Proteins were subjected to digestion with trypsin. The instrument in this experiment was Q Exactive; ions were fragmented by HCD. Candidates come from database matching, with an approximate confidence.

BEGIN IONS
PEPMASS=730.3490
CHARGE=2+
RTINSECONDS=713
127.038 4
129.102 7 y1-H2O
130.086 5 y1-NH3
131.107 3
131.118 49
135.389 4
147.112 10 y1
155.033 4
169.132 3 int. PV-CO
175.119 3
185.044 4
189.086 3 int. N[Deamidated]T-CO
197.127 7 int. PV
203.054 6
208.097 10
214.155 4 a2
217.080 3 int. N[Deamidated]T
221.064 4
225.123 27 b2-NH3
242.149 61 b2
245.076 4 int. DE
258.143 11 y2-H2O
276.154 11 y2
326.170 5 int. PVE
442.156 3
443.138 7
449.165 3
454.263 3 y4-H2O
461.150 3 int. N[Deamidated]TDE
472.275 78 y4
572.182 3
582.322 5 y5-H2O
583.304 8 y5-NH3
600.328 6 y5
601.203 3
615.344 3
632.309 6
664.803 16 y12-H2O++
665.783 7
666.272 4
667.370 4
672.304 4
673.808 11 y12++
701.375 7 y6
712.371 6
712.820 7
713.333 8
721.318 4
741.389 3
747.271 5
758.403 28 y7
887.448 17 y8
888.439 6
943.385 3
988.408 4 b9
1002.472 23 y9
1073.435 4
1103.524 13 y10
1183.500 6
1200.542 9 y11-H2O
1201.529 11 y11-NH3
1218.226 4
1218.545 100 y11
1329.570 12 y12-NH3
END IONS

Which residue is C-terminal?
K = lysine.

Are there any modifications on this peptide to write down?
Yes, the peptide carries deamidation on N3.

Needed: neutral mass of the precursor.
The expression (m/z − 1.00728) × 2 evaluates to 1458.683 Da.

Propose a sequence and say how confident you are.
1. LQN[Deamidated]TDEGTQPVEK: 0.99

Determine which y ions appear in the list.
y1, y2, y4, y5, y6, y7, y8, y9, y10, y11 and y12.

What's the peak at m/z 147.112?
Ion: y1. m/z: 147.112. Corresponds to the last residue (K), charge 1+.

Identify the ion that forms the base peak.
m/z 1218.545 represents y11, namely the last 11 residues (NTDEGTQPVEK), charge 1+.